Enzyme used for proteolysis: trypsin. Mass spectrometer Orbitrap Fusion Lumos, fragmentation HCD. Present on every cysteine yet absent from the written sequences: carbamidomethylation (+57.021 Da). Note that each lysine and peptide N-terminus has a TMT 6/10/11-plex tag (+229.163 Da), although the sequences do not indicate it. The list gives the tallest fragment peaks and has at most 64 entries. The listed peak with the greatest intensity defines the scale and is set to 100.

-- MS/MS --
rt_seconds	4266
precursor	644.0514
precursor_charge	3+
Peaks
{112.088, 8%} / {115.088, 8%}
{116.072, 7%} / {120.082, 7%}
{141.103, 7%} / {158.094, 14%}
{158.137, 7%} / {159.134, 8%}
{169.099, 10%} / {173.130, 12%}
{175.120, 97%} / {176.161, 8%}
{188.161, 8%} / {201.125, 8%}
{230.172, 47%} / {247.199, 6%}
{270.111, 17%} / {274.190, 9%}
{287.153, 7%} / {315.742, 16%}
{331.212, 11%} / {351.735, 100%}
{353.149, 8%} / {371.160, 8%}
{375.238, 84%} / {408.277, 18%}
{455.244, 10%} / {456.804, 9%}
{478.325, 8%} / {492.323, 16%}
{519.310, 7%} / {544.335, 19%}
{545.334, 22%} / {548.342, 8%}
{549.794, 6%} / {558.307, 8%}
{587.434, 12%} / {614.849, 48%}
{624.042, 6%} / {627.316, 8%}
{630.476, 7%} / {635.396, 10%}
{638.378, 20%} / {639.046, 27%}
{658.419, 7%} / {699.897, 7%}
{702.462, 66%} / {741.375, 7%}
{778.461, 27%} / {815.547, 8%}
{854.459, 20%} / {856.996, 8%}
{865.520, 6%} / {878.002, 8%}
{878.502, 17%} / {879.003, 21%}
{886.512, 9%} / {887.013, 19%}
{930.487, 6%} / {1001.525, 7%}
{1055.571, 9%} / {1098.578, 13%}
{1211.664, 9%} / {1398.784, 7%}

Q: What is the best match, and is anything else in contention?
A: KDLPAFRPGDTVR
Certainty: 99%

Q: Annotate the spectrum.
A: 351.735 = b2++, 175.120 = y1, 375.238 = y3, 702.462 = b2, 614.849 = y11++, 230.172 = cleaved tag, 778.461 = b10++, 638.378 = precursor-NH3+++, 408.277 = b3++, 270.111 = internal-PGD, 492.323 = b5++, 158.094 = y1-NH3, 1098.578 = y10-NH3, 173.130 = internal-TV-CO, 587.434 = b1, 169.099 = internal-PA, 635.396 = b7-NH3++, 274.190 = y2, 456.804 = b4++, 1211.664 = y11-NH3, 112.088 = R-NH3 immonium, 371.160 = internal-PGDT, 815.547 = b3, 627.316 = y6-NH3, 201.125 = internal-TV, 558.307 = y10++, 120.082 = F immonium, 1001.525 = y9-NH3, 141.103 = internal-PA-CO, 930.487 = y8-NH3, 549.794 = y10-NH3++

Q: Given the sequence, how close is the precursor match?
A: That is an error of +6.3 ppm, since the calculated m/z is 644.0473.

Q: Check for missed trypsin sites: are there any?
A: Missed sites: 1, after K1.

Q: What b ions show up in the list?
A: b1, b2, b3, b4, b5 and b10.